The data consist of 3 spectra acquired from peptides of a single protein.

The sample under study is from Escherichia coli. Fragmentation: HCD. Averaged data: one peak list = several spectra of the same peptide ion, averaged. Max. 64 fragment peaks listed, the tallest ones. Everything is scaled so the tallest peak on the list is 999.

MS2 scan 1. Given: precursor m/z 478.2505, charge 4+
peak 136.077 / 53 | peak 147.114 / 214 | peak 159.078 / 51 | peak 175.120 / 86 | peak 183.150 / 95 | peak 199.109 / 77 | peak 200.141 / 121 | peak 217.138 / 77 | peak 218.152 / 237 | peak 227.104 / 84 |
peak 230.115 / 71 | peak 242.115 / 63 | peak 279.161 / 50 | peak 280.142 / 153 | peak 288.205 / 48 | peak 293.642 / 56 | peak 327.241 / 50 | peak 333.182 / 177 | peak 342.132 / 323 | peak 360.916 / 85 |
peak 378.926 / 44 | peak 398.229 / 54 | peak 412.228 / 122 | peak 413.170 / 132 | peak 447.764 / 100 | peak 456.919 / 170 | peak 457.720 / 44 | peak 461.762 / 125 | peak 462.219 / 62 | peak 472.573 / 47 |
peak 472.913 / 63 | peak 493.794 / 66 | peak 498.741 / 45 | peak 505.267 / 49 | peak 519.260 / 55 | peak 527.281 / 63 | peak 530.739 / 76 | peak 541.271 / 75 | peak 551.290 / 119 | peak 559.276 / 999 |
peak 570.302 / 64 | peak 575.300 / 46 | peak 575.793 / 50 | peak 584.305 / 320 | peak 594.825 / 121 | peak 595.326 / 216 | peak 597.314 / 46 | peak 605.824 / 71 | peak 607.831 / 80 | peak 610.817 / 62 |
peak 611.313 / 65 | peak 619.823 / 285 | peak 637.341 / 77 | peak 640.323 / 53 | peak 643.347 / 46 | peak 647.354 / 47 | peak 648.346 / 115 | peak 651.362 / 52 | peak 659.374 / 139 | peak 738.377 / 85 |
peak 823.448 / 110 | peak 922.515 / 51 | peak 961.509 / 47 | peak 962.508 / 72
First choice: GTTQLKGHVMNALPEDAK, probability 99%
Ion assignments: 147.114 -> y(1), 159.078 -> b(2), 199.109 -> int(PE-CO), 200.141 -> y(2)-H2O, 218.152 -> y(2), 227.104 -> int(PE), 230.115 -> int(TQ), 242.115 -> b(3)-H2O, 280.142 -> y(5)^2+, 333.182 -> y(3), 342.132 -> int(PED), 412.228 -> b(8)^2+, 413.170 -> int(PEDA), 461.762 -> b(9)^2+, 462.219 -> y(4), 527.281 -> b(10)^2+, 541.271 -> y(5)-H2O, 559.276 -> y(5), 575.300 -> b(11)-H2O^2+, 575.793 -> b(11)-NH3^2+, 584.305 -> b(11)^2+, 610.817 -> b(12)-H2O^2+, 611.313 -> b(12)-NH3^2+, 619.823 -> b(12)^2+, 637.341 -> precursor^3+, 823.448 -> b(8), 922.515 -> b(9)

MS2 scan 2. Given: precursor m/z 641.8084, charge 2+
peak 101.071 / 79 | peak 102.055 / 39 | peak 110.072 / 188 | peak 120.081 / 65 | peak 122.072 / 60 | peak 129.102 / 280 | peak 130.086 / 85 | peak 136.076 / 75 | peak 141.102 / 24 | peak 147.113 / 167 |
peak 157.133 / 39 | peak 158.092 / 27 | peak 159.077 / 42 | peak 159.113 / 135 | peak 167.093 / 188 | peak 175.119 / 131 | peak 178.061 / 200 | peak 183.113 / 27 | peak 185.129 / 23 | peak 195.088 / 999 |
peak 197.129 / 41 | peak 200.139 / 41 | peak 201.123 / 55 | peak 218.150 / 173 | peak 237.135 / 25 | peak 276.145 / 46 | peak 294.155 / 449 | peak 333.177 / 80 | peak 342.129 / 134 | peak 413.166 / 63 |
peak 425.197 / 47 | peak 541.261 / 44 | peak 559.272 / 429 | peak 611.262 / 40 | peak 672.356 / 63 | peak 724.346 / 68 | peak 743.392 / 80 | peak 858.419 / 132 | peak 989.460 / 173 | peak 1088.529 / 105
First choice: GHVMN(deam)ALPEDAK, probability 99%
Ion assignments: 102.055 -> immonium E, 110.072 -> immonium H, 129.102 -> y(1)-H2O, 130.086 -> y(1)-NH3, 147.113 -> y(1), 157.133 -> int(AL-CO), 167.093 -> a(2), 185.129 -> int(AL), 195.088 -> b(2), 200.139 -> y(2)-H2O, 201.123 -> y(2)-NH3, 218.150 -> y(2), 237.135 -> int(HV), 276.145 -> b(3)-H2O, 294.155 -> b(3), 333.177 -> y(3), 342.129 -> int(PED), 413.166 -> int(PEDA), 425.197 -> b(4), 541.261 -> y(5)-H2O, 559.272 -> y(5), 611.262 -> b(6), 672.356 -> y(6), 724.346 -> b(7), 743.392 -> y(7), 858.419 -> y(8), 989.460 -> y(9), 1088.529 -> y(10)

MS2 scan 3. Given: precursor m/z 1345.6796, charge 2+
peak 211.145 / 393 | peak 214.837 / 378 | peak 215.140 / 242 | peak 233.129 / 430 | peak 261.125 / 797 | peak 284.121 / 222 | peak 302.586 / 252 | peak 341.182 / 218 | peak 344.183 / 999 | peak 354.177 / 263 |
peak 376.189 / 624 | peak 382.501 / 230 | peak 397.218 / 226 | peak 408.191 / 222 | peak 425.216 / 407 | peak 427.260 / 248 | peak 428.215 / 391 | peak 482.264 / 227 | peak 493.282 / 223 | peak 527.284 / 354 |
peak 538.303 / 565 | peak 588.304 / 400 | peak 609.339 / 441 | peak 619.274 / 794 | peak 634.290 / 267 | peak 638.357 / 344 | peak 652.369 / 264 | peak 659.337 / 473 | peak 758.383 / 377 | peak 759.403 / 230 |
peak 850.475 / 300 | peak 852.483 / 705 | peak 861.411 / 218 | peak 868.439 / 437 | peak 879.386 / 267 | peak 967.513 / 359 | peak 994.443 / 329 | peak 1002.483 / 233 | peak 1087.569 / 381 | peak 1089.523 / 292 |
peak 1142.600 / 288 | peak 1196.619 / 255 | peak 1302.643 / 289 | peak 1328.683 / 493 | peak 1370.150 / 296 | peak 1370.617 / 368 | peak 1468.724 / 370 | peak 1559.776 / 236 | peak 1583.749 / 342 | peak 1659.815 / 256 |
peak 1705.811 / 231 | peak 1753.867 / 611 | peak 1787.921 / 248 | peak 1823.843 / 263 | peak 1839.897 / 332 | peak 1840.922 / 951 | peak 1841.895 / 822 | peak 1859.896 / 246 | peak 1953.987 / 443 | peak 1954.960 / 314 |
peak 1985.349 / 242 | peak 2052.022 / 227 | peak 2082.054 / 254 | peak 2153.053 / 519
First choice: GPQAALAQISGLDAN(deam)SEVVSEAVTAYK, probability 99%
Ion assignments: 354.177 -> b(4), 397.218 -> a(5), 408.191 -> b(5)-NH3, 425.216 -> b(5), 482.264 -> y(4), 538.303 -> b(6), 609.339 -> b(7), 652.369 -> y(6), 850.475 -> b(9), 868.439 -> y(8), 967.513 -> y(9), 1468.724 -> y(14), 1583.749 -> y(15), 1705.811 -> b(18)-H2O, 1753.867 -> y(17), 1823.843 -> y(18)-NH3, 1840.922 -> y(18), 1953.987 -> y(19), 1954.960 -> y(19) isotope, 2082.054 -> y(20), 2153.053 -> y(21)

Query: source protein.
Mannitol-1-phosphate 5-dehydrogenase (mtlD, P09424).

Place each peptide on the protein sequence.
GTTQLKGHVMNALPEDAK (126-143), GHVMNALPEDAK (132-143), GPQAALAQISGLDANSEVVSEAVTAYK (353-379).

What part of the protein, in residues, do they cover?
Together they cover 45 out of 382 residues (12%).